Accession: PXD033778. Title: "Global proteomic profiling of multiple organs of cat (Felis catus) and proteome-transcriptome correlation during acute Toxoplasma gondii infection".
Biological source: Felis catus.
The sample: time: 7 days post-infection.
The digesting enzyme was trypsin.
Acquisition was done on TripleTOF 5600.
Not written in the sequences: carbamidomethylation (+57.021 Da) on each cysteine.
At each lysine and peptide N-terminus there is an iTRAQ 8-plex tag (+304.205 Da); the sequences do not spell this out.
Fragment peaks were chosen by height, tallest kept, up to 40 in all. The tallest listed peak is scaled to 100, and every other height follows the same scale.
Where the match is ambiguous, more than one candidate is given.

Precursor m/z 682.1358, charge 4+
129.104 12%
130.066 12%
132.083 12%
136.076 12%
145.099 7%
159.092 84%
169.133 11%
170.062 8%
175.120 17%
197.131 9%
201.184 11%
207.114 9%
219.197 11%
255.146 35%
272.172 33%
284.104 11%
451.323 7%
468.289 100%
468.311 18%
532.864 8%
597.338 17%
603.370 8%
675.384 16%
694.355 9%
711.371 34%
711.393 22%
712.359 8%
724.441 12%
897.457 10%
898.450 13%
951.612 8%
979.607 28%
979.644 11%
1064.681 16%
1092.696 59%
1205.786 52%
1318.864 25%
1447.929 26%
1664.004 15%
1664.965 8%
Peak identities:
m/z 159.09: imm W
m/z 175.12: y1+
m/z 255.15: y2-NH3+
m/z 272.17: y2+
m/z 468.29: y4+
m/z 597.34: y5+
m/z 694.36: y6-NH3+
m/z 711.37: y6+
m/z 897.46: y7+
m/z 951.61: a3+
m/z 979.61: b3+
m/z 1092.70: b4+
m/z 1205.79: b5+
m/z 1318.86: b6+
m/z 1447.93: b7+
m/z 1664.00: b9-H2O+
m/z 1664.97: b9-NH3+
Interpretation: KNQLLLEFSFWNEPVPR
P(correct): 99%
Elemental formula: C114[13C]14H197N31[15N]2O32 | Source protein: NIPSNAP domain-containing protein (NIPSNAP2, A0ABI7XNY6) | Residues: 165-181 | Organism: Felis catus | Observed mass: 2724.514 Da